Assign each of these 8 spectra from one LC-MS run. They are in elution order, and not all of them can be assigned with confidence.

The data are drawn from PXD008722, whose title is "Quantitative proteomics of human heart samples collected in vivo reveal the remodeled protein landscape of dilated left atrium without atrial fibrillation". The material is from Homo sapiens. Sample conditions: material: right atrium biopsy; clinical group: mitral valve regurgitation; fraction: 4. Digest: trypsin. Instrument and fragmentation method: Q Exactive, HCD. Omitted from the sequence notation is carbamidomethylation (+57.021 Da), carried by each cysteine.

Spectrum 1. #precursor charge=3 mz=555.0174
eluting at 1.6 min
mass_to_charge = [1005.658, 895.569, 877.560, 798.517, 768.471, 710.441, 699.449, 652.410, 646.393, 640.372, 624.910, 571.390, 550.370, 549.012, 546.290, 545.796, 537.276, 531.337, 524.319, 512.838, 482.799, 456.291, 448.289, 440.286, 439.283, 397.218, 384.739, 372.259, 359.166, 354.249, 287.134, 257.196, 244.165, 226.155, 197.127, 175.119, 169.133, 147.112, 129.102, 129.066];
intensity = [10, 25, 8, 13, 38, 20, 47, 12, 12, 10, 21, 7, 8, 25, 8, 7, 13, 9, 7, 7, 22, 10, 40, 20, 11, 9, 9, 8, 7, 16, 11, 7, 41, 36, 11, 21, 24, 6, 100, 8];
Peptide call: AGGTKPKKPVGAAKKPK
Match confidence: 0.99
Alternatives: none in contention
Intensity explained: 81%
Fragment ions:
ion	m/z
y1	147.11
y2	244.17
y3	372.26
y5	571.39
y7	699.45
y8	798.52
y9	895.57
y9++	448.29
y12++	624.91
y16+++	531.34
b2	129.07
b4	287.13
b7	640.37
b8	768.47
b8++	384.74
b10++	482.80
b14++	646.39
b15++	710.44
y1-H2O	129.10
y2-H2O	226.16
y3-H2O	354.25
b5-H2O	397.22
precursor-H2O+++	549.01
internal-PV-CO	169.13
internal-PV	197.13
internal-KK	257.20
internal-PVGAAK	524.32
internal-PKKPV	550.37

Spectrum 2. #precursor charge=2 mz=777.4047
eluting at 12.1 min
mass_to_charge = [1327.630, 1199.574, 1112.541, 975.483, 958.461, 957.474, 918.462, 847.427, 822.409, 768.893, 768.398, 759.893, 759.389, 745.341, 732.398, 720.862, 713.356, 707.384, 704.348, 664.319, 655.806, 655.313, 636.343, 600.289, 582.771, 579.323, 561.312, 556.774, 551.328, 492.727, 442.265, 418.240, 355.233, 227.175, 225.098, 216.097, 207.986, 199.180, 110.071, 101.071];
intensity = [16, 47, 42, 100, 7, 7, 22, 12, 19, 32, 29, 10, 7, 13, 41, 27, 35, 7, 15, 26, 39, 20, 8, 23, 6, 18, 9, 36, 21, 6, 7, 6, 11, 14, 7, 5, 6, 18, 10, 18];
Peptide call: LLQSHGADTNVRDK
Match confidence: 0.99
Alternatives: none in contention
Intensity explained: 90%
Fragment ions:
ion	m/z
y3	418.24
y6	732.40
y7	847.43
y8	918.46
y9	975.48
y10	1112.54
y10++	556.77
y11	1199.57
y11++	600.29
y12	1327.63
y12++	664.32
y13++	720.86
b2	227.18
b3	355.23
b4	442.27
b5	579.32
b6	636.34
b7	707.38
b8	822.41
b13++	704.35
y9-H2O	957.47
y9-NH3	958.46
y12-H2O++	655.31
y12-NH3++	655.81
b5-H2O	561.31
a2	199.18
a5	551.33
precursor-H2O++	768.40
precursor-NH3++	768.89
internal-QS	216.10
internal-SH	225.10
Q immonium	101.07
H immonium	110.07

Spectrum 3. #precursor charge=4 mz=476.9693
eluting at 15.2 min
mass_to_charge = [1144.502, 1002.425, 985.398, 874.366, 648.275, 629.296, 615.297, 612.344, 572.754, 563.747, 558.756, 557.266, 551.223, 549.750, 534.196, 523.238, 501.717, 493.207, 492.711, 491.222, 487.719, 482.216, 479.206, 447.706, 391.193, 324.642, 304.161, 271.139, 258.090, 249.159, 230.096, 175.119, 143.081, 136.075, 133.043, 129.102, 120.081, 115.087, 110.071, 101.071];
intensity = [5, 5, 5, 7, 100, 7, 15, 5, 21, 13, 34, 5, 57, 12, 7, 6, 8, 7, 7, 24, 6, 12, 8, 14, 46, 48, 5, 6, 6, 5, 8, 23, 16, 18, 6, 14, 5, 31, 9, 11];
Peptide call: AAQENKHDSYIPCSER
Match confidence: 0.99
Alternatives: none in contention
Intensity explained: 76%
Fragment ions:
ion	m/z
y1	175.12
y2	304.16
y3	391.19
y4	551.22
y5	648.28
y5++	324.64
y9++	563.75
b2	143.08
b3	271.14
b8++	447.71
b9++	491.22
b10	1144.50
b10++	572.75
b11++	629.30
y4-NH3	534.20
b9-H2O++	482.22
a2	115.09
internal-PC-CO	230.10
internal-PC	258.09
Q immonium	101.07
H immonium	110.07
C(cam) immonium	133.04
Y immonium	136.08

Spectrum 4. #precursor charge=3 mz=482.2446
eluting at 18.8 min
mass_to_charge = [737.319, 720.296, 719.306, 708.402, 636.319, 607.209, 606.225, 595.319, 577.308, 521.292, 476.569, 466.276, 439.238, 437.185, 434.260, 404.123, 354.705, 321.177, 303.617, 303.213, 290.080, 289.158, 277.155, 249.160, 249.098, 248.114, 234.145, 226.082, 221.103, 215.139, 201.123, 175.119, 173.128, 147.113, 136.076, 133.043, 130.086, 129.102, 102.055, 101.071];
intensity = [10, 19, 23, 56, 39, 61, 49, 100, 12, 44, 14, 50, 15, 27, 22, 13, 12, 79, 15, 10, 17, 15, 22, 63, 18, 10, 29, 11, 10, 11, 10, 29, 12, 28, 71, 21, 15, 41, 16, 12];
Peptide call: QHNEDILEYKR
Match confidence: 0.99
Alternatives: none in contention
Intensity explained: 53%
Fragment ions:
ion	m/z
y1	175.12
y2	303.21
y3	466.28
y4	595.32
y5	708.40
y5++	354.71
b6	737.32
y4-H2O	577.31
y4-H2O++	289.16
b2-H2O	248.11
b2-NH3	249.10
b5-H2O	606.23
b5-NH3	607.21
b5-H2O++	303.62
b6-H2O	719.31
b6-NH3	720.30
a1	101.07
precursor-NH3+++	476.57
E immonium	102.06
Y immonium	136.08
Probable second peptide in the scan: YICENQDSISSK/3 at m/z 481.89, with y1 147.11, y2 234.15, b2 277.16, y3 321.18, y4 434.26, b3 437.19, y5 521.29, y6 636.32

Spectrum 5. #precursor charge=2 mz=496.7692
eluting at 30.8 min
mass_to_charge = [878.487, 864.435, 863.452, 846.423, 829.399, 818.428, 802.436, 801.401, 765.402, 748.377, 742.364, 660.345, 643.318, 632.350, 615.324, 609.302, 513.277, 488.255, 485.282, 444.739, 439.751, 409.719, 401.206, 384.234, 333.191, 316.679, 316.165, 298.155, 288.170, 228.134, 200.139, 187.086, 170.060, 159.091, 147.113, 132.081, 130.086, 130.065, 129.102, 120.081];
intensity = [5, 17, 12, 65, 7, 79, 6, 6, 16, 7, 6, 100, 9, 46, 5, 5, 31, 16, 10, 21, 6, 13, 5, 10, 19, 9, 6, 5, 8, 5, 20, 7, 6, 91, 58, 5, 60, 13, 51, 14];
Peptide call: NLREFWK
Match confidence: 0.99
Alternatives: none in contention
Intensity explained: 84%
Fragment ions:
ion	m/z
y1	147.11
y2	333.19
y4	609.30
y5	765.40
y6	878.49
y6++	439.75
b2	228.13
b3	384.23
b4	513.28
b5	660.35
b6	846.42
y1-H2O	129.10
y1-NH3	130.09
y2-NH3	316.17
y5-NH3	748.38
b5-NH3	643.32
b6-NH3	829.40
a2	200.14
a4	485.28
a5	632.35
a6	818.43
precursor-NH3++	488.26
F immonium	120.08
W immonium	159.09

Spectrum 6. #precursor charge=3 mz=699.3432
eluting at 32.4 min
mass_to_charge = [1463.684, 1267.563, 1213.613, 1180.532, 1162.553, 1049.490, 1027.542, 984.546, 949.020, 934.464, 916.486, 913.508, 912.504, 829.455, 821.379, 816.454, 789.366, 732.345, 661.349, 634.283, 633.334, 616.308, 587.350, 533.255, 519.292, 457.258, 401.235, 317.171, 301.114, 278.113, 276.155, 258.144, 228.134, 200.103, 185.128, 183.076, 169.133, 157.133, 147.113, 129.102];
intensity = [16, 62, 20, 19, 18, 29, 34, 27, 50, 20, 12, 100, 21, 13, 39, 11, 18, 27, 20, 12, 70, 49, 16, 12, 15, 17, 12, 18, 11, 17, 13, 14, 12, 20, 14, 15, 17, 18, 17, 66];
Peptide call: KYNINPVSMDICKQEEK
Match confidence: 0.99
Alternatives: none in contention
Intensity explained: 60%
Fragment ions:
ion	m/z
y1	147.11
y2	276.16
y4	533.26
y5	661.35
y6	821.38
y7	934.46
y8	1049.49
y9	1180.53
y10	1267.56
y10++	634.28
y12	1463.68
y12++	732.35
y13++	789.37
b4	519.29
b5	633.33
b5++	317.17
b7	829.46
b8	916.49
b10	1162.55
y1-H2O	129.10
y2-H2O	258.14
b5-NH3	616.31
internal-NI	228.13
internal-YN	278.11

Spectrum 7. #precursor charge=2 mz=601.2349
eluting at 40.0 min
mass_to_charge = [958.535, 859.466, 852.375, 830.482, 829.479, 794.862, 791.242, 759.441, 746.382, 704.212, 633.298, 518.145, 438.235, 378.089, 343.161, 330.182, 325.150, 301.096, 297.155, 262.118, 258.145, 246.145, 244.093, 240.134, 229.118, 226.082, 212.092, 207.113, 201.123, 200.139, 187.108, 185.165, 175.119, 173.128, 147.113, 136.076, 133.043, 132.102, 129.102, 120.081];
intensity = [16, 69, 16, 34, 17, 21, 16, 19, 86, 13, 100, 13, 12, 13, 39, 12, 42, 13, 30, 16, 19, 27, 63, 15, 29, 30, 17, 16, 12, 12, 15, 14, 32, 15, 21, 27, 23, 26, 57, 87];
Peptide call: GTCGCGESFNI
Match confidence: 0.60
Alternatives: none in contention
Fragment ions:
ion	m/z
y1	132.10
y2	246.15
y2-NH3	229.12
b3-H2O	301.10
b5-H2O	518.15
b7-H2O	704.21
b8-H2O	791.24
F immonium	120.08
C(cam) immonium	133.04

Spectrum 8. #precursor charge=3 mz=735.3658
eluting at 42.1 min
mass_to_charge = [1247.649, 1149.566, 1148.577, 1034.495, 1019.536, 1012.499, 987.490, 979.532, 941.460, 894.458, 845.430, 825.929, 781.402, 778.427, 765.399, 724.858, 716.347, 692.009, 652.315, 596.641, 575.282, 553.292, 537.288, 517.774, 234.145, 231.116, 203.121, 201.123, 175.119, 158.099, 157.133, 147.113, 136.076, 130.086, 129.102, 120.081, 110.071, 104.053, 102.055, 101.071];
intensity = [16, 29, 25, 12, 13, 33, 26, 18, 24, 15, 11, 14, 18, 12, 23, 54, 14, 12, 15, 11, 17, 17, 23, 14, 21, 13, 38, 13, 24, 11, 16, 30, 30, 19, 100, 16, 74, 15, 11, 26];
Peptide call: MVADHLQFLHAECHNIIR
Match confidence: 0.90
Alternatives: none in contention
Intensity explained: 41%
Fragment ions:
ion	m/z
y1	175.12
y7	941.46
y8	1012.50
y9	1149.57
y9++	575.28
y13++	825.93
y14++	894.46
y16++	987.49
b2	231.12
a2	203.12
Q immonium	101.07
E immonium	102.06
M immonium	104.05
H immonium	110.07
F immonium	120.08